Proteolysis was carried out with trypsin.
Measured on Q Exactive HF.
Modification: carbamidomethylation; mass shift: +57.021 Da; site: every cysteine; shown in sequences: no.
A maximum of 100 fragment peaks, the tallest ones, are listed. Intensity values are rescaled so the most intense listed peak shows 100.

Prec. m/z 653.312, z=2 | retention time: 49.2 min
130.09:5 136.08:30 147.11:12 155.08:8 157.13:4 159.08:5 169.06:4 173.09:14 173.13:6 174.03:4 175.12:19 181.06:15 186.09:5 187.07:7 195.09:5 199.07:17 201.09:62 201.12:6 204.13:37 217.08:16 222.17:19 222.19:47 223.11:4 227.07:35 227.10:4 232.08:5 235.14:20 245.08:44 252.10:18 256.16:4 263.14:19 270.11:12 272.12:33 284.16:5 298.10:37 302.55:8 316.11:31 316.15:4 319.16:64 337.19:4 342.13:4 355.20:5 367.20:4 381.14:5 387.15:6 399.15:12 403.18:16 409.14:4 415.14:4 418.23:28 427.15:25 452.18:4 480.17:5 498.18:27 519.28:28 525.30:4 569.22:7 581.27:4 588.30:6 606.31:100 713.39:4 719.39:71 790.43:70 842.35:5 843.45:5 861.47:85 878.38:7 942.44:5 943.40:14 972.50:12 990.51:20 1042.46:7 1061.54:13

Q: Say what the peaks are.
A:
* 606.31 = y6
* 861.47 = y9
* 719.39 = y7
* 790.43 = y8
* 319.16 = y3
* 201.09 = internal-AE
* 245.08 = b2
* 204.13 = y2
* 298.10 = b3-18
* 227.07 = b2-18
* 272.12 = internal-AEA
* 316.11 = b3
* 418.23 = y4
* 519.28 = y5
* 498.18 = b5-18
* 427.15 = b4-18
* 990.51 = y10
* 403.18 = internal-STVD
* 217.08 = a2
* 173.09 = internal-AE-28
* 1061.54 = y11
* 972.50 = y10-18
* 147.11 = y1
* 187.07 = internal-DA
* 569.22 = b6-18
* 173.13 = internal-IS-28
* 201.12 = internal-IS
* 588.30 = y6-18
* 387.15 = internal-DAEA
* 130.09 = y1-17
* 159.08 = internal-DA-28
* 843.45 = y9-18
* 316.15 = internal-TVD
* 256.16 = internal-AAI

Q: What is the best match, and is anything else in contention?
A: {"EDAEAAISTVDGK": 0.99}

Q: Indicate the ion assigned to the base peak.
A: You are looking at y6 at m/z 606.31, which corresponds to the last 6 residues (STVDGK), charge 1+.

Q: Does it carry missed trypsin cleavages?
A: The peptide contains none.

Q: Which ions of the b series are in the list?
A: b2 and b3.

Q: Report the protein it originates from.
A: RRM domain-containing protein (KK1_012711, A0A151THB3), residues 215 to 227.